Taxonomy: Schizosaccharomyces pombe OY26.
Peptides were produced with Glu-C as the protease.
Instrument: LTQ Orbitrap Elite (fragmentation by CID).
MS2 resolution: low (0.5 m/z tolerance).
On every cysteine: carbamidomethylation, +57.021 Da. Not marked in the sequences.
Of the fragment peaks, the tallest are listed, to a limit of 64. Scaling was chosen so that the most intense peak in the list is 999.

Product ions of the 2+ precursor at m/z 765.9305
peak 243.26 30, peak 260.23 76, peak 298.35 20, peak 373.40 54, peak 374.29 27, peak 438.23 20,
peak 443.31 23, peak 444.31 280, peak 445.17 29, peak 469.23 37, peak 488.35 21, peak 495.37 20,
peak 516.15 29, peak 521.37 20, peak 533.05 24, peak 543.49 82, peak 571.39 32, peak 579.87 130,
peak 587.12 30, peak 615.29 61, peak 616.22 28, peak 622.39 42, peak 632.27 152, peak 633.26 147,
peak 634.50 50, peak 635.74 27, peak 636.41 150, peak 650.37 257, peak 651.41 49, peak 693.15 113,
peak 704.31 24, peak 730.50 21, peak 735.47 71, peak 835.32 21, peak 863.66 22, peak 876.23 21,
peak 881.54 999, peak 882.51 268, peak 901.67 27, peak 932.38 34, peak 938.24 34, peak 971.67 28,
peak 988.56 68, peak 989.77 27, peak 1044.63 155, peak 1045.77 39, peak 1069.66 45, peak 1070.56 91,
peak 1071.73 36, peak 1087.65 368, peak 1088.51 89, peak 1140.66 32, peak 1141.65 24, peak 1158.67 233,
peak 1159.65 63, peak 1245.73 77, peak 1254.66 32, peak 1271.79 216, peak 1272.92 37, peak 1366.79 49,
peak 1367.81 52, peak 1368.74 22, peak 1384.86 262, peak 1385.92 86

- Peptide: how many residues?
  Length: 14 residues.

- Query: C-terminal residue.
  Residue: glutamine (Q).

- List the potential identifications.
  1) SVVSNYPQLVALLQ	almost certain

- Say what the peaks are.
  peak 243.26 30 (y2-NH3), peak 260.23 76 (y2), peak 298.35 20 (?), peak 373.40 54 (?), peak 374.29 27 (?), peak 438.23 20 (?),
peak 443.31 23 (?), peak 444.31 280 (y4), peak 445.17 29 (y4 iso1), peak 469.23 37 (b5-H2O), peak 488.35 21 (?), peak 495.37 20 (?),
peak 516.15 29 (?), peak 521.37 20 (?), peak 533.05 24 (?), peak 543.49 82 (y5), peak 571.39 32 (?), peak 579.87 130 (?),
peak 587.12 30 (?), peak 615.29 61 (?), peak 616.22 28 (?), peak 622.39 42 (a6), peak 632.27 152 (b6-H2O), peak 633.26 147 (?),
peak 634.50 50 (?), peak 635.74 27 (?), peak 636.41 150 (?), peak 650.37 257 (b6), peak 651.41 49 (b6 iso1), peak 693.15 113 (?),
peak 704.31 24 (?), peak 730.50 21 (b7-NH3), peak 735.47 71 (?), peak 835.32 21 (?), peak 863.66 22 (y8-H2O), peak 876.23 21 (?),
peak 881.54 999 (y8), peak 882.51 268 (y8 iso1), peak 901.67 27 (?), peak 932.38 34 (?), peak 938.24 34 (?), peak 971.67 28 (b9-NH3),
peak 988.56 68 (b9), peak 989.77 27 (?), peak 1044.63 155 (y9), peak 1045.77 39 (y9 iso1), peak 1069.66 45 (b10-H2O), peak 1070.56 91 (b10-NH3),
peak 1071.73 36 (b10-NH3 iso1), peak 1087.65 368 (b10), peak 1088.51 89 (b10 iso1), peak 1140.66 32 (?), peak 1141.65 24 (?), peak 1158.67 233 (y10 or b11),
peak 1159.65 63 (?), peak 1245.73 77 (y11), peak 1254.66 32 (b12-NH3), peak 1271.79 216 (b12), peak 1272.92 37 (b12 iso1), peak 1366.79 49 (b13-H2O),
peak 1367.81 52 (b13-NH3), peak 1368.74 22 (b13-NH3 iso1), peak 1384.86 262 (b13), peak 1385.92 86 (b13 iso1)

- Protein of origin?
  Probable importin subunit beta-4 (kap123, O60100), residues 1054 to 1067.

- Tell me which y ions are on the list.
  y2, y4, y5, y8, y9 and y11.

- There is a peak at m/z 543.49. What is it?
  m/z 543.49 is y5: the last 5 residues (VALLQ), charge 1+.